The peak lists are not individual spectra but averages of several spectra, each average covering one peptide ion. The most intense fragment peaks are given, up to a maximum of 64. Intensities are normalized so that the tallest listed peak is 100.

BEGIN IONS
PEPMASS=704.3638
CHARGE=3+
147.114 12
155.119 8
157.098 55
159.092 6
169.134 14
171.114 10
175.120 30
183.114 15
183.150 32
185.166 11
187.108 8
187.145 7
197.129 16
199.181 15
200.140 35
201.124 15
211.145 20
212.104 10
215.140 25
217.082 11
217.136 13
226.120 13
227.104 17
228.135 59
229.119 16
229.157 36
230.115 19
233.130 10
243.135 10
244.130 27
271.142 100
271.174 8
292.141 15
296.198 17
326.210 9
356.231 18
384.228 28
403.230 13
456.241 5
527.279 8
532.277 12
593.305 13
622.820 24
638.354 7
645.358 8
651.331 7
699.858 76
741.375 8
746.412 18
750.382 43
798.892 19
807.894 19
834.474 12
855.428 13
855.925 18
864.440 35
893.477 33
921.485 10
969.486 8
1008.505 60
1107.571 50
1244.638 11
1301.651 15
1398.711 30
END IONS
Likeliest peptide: (carb)-INIIDTPGHVDFTIEVER
Certainty: 99%
Molecular formula: C93H147N25O31 | Monoisotopic mass: 2110.0695 Da | Intensity explained: 72% | From protein: Elongation factor G (fusA, P0A6M8) | Position in protein: 84-101 | Taxon: Escherichia coli
Ions assigned:
175.120: y1
403.230: y3
532.277: y4
645.358: y5
746.412: y6
893.477: y7
1008.505: y8
1107.571: y9
1244.638: y10
622.820: y10^2+
1301.651: y11
651.331: y11^2+
1398.711: y12
699.858: y12^2+
750.382: y13^2+
807.894: y14^2+
864.440: y15^2+
157.098: b1
271.142: b2
384.228: b3
741.375: y13-H2O^2+
798.892: y14-H2O^2+
855.428: y15-H2O^2+
855.925: y15-NH3^2+
969.486: y17-NH3^2+
356.231: a3
187.145: int TI-CO
197.129: int TI-H2O
200.140: int NI-CO
201.124: int ID-CO
215.140: int TI
217.082: int DT
228.135: int NI
229.119: int ID
243.135: int IE
292.141: int PGH
456.241: int NIID

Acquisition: Sample origin: Escherichia coli. These are HCD spectra.